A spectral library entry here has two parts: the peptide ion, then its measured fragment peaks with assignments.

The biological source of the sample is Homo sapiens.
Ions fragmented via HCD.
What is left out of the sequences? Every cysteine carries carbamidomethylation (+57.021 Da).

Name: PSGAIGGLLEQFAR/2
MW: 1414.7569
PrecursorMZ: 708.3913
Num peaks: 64
120.081 14 imm F
129.103 5
136.076 7
147.113 2
157.098 9 a2
157.134 2
159.092 4
173.129 7
175.120 8 y1
185.093 11 b2
187.145 2
197.129 2
199.182 3 LL-CO internal
201.124 5
216.098 5 SGA internal
219.150 3
224.104 9 b3-H2O
227.176 2 LL internal
230.078 3
233.130 2
233.166 3
242.115 23 b3
246.156 2 y2
249.162 2
261.160 2
285.157 19 a4
295.142 4 b4-H2O
313.152 57 b4
333.193 6
359.136 4
370.172 2
375.203 7
393.225 4 y3
398.242 12 a5
426.237 17 b5
427.195 3
447.237 6
455.264 3 a6
483.258 4 b6
497.321 3
521.288 8 y4
595.312 2
625.374 2 a8
650.326 10 y5
653.367 5 b8
670.368 14
690.368 3
699.383 4 p-H2O++
763.413 17 y6
817.440 6
876.497 7 y7
933.521 22 y8
946.488 5
970.454 4
971.444 3
990.540 100 y9
1041.472 3
1103.624 38 y10
1105.619 2
1174.664 7 y11
1231.687 20 y12
1318.716 19 y13
1320.711 3
1328.705 3
Match confidence: very high

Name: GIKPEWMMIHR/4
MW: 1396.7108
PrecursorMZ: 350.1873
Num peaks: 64
103.055 4
104.054 18 imm M
110.072 8 imm H
120.082 100
129.103 32
130.066 7
132.082 4
133.044 11
137.117 4
143.119 48 a2
155.128 3
157.135 6
159.093 20 imm W
165.104 3
166.087 11
170.061 4
171.114 4 b2
175.120 20 y1
185.129 4
187.090 3
189.103 5
199.109 7
209.130 3
212.150 4
217.099 13
217.135 17
226.157 7
227.104 11
245.094 8
245.130 6
262.120 10
275.083 4
278.657 4 y4++
279.147 8
290.155 4
295.153 4 y2-NH3
298.665 3
302.197 6
308.109 3
312.180 26 y2
327.205 4
331.142 4
344.177 3 y5++
359.219 3
377.130 3
404.203 3
413.183 5 PEW internal
415.281 3
422.152 4
423.132 3
425.264 29 y3
428.701 4 y6-NH3++
456.272 11
514.352 5
532.251 4
541.279 4 KPEW internal
550.268 6 y8++
556.305 24 y4
585.391 10
672.322 7
687.346 11 y5
803.360 3
873.426 10 y6
1002.465 4 y7
Match confidence: very high